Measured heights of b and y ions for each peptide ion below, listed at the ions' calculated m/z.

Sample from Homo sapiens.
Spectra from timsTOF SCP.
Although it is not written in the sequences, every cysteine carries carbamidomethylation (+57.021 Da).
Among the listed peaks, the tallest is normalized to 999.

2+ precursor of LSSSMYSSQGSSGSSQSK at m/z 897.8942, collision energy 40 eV
234.145; 902 <y2> | 362.203; 660 <y3> |
375.187; 733 <b4> | 449.235; 999 <y4> |
506.228; 451 <b5> | 536.267; 435 <y5> |
593.289; 628 <y6> | 669.291; 338 <b6> |
680.321; 580 <y7> | 756.323; 370 <b7> |
767.353; 354 <y8> | 824.374; 910 <y9> |
843.355; 524 <b8> | 952.433; 669 <y10> |
971.414; 491 <b9> | 1028.435; 443 <b10> |
1039.465; 500 <y11> | 1126.497; 677 <y12> |
1202.499; 72 <b12> | 1289.560; 612 <y13>

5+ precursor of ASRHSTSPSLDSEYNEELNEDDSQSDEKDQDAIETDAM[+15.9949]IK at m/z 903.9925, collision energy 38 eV
412.197; 515 <y7++> | 468.739; 395 <y8++> |
478.269; 537 <y4> | 570.276; 253 <b11++> |
593.296; 306 <y5> | 625.800; 962 <y11++> |
678.313; 768 <b13++> | 694.344; 634 <y6> |
727.348; 716 <b7> | 811.883; 850 <y14++> |
816.866; 999 <b15++> | 823.387; 760 <y7> |
824.401; 380 <b8> | 869.396; 984 <y15++> |
881.387; 455 <b16++> | 912.912; 731 <y16++> |
936.471; 320 <y8> | 945.909; 336 <b17++> |
1077.971; 663 <y19++> | 1239.020; 708 <b22++> |
1518.682; 365 <b14>

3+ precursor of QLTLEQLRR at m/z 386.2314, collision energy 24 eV
351.206; 583 <y5++> | 407.748; 296 <y6++> |
444.304; 154 <y3> | 458.272; 999 <y7++> |
491.788; 255 <b8++> | 514.814; 394 <y8++> |
572.363; 255 <y4> | 585.324; 217 <b5> |
701.405; 223 <y5> | 814.489; 103 <y6>

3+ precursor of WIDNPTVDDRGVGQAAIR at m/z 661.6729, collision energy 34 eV
300.171; 419 <b2> | 415.198; 486 <b3> |
464.278; 442 <y9++> | 521.791; 999 <y10++> |
529.241; 225 <b4> | 558.336; 103 <y5> |
579.305; 419 <y11++> | 628.839; 379 <y12++> |
679.363; 462 <y13++> | 727.889; 478 <y14++> |
771.447; 288 <y8> | 784.911; 438 <y15++> |
842.424; 656 <y16++> | 848.408; 703 <b16++> |
898.966; 300 <y17++> | 904.950; 276 <b17++>

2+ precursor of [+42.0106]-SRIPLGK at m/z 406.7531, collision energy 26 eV
286.151; 483 <b2> | 317.218; 263 <y3> |
399.235; 999 <b3> | 414.271; 220 <y4> |
496.288; 530 <b4> | 527.355; 619 <y5> |
609.372; 230 <b5> | 666.393; 422 <b6>

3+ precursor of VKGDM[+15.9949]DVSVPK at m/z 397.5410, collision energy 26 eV
244.166; 474 <y2> | 274.131; 674 <b5++> |
331.644; 708 <b6++> | 400.219; 622 <b4> |
430.266; 428 <y4> | 529.334; 634 <y5> |
547.254; 422 <b5> | 662.281; 999 <b6> |
848.382; 457 <b8> | 906.424; 51 <y8> |
963.445; 331 <y9>

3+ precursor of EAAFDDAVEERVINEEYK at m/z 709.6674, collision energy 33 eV
272.124; 640 <b3> | 310.176; 126 <y2> |
419.193; 664 <b4> | 439.219; 479 <y3> |
568.261; 814 <y4> | 590.304; 592 <y9++> |
649.246; 335 <b6> | 654.825; 999 <y10++> |
682.304; 371 <y5> | 704.359; 604 <y11++> |
739.878; 138 <y12++> | 780.370; 592 <b14++> |
795.388; 449 <y6> | 797.391; 712 <y13++> |
819.352; 353 <b8> | 854.905; 449 <y14++> |
894.457; 508 <y7> | 928.439; 646 <y15++> |
963.958; 772 <y16++> | 999.476; 610 <y17++>

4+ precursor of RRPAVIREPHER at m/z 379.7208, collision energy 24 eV
304.162; 784 <y2> | 313.210; 341 <b2> |
441.220; 430 <y3> | 468.754; 999 <y7++> |
518.288; 740 <y8++> | 538.273; 392 <y4> |
553.807; 569 <y9++> | 602.333; 696 <y10++> |
693.452; 133 <b6> | 849.553; 291 <b7>

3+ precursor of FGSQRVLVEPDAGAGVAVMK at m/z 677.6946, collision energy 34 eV
278.153; 448 <y2> | 394.724; 730 <b7++> |
448.259; 496 <y4> | 508.266; 999 <y11++> |
572.787; 923 <y12++> | 576.289; 868 <b5> |
604.349; 351 <y6> | 675.386; 627 <y7> |
678.849; 593 <b13++> | 678.863; 758 <y14++> |
732.407; 76 <y8> | 788.441; 448 <b7> |
803.444; 255 <y9> | 887.510; 282 <b8> |
1015.524; 620 <y11> | 1016.552; 269 <b9> |
1144.567; 269 <y12>

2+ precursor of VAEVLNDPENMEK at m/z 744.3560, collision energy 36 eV
300.155; 999 <b3> | 399.224; 220 <b4> |
407.196; 488 <y3> | 512.308; 677 <b5> |
521.239; 677 <y4> | 626.351; 700 <b6> |
741.378; 936 <b7> | 747.334; 684 <y6> |
862.361; 590 <y7> | 976.404; 621 <y8> |
1089.488; 354 <y9> | 1188.557; 393 <y10> |
1317.599; 543 <y11>

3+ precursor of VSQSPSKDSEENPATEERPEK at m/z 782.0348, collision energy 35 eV
373.208; 713 <y3> | 402.198; 580 <b4> |
528.770; 536 <y9++> | 529.309; 470 <y4> |
585.791; 999 <y10++> | 586.283; 793 <b6> |
587.765; 727 <b11++> | 644.786; 749 <b12++> |
650.312; 955 <y11++> | 693.313; 646 <b13++> |
787.394; 250 <y6> | 829.405; 543 <b8> |
888.442; 345 <y7> | 916.437; 646 <b9> |
959.479; 338 <y8> | 971.953; 66 <y17++> |
986.448; 948 <b18++> | 1015.469; 580 <y18++> |
1045.480; 463 <b10> | 1056.532; 478 <y9> |
1079.498; 478 <y19++> | 1174.522; 624 <b11> |
1288.565; 279 <b12>

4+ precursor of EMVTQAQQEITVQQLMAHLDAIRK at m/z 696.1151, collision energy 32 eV
360.159; 138 <b3> | 461.206; 602 <b4> |
584.337; 385 <y10++> | 589.265; 578 <b5> |
648.366; 638 <y11++> | 660.302; 150 <b6> |
712.396; 837 <y12++> | 761.930; 463 <y13++> |
788.361; 217 <b7> | 812.454; 891 <y14++> |
868.996; 999 <y15++> | 923.542; 138 <y8> |
933.517; 951 <y16++> | 997.546; 740 <y17++> |
1054.583; 578 <y9> | 1148.059; 626 <b20++>

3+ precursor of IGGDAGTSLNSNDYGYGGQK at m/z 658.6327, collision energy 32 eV
332.193; 569 <y3> | 343.161; 790 <b4> |
389.214; 953 <y4> | 609.299; 999 <y6> |
659.299; 662 <b8> | 772.362; 163 <y7> |
930.903; 360 <y19++> | 1088.464; 859 <y10> |
1202.507; 883 <y11> | 1560.693; 105 <y15>